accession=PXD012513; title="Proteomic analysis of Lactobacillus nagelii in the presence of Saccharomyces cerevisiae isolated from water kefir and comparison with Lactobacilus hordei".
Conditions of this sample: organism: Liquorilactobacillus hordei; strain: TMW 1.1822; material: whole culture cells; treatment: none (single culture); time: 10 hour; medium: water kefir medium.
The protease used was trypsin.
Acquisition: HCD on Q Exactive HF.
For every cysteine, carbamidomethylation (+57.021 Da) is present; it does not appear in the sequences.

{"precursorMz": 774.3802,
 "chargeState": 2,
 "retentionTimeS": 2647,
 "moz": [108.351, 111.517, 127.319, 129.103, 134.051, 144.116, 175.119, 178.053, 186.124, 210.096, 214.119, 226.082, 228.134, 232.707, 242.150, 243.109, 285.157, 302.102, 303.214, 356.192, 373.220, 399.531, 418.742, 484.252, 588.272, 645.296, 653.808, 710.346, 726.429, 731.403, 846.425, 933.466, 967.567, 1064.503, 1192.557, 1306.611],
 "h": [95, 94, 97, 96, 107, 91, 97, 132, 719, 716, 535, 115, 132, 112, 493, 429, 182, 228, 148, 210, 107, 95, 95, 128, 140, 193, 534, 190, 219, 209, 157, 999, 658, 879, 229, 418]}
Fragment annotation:
303.214 → y2
731.403 → y6
846.425 → y7
933.466 → y8
1064.503 → y9
1192.557 → y10
1306.611 → y11
653.808 → y11++
710.346 → y12++
242.150 → b3
356.192 → b4
484.252 → b5
129.103 → y1-H2O
588.272 → y10-NH3++
645.296 → y11-NH3++
228.134 → int IN
243.109 → int NQ
Matches:
1. GAINQMSDEEGLRK (99%)
PTMs: none; Formula: C62H106N20O24S; Intensity explained: 55%; Bonds covered: 8 of 13; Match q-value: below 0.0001; Observed mass: 1546.746 Da; Order taken from the database: G1-A2, E9-L12, R13-K14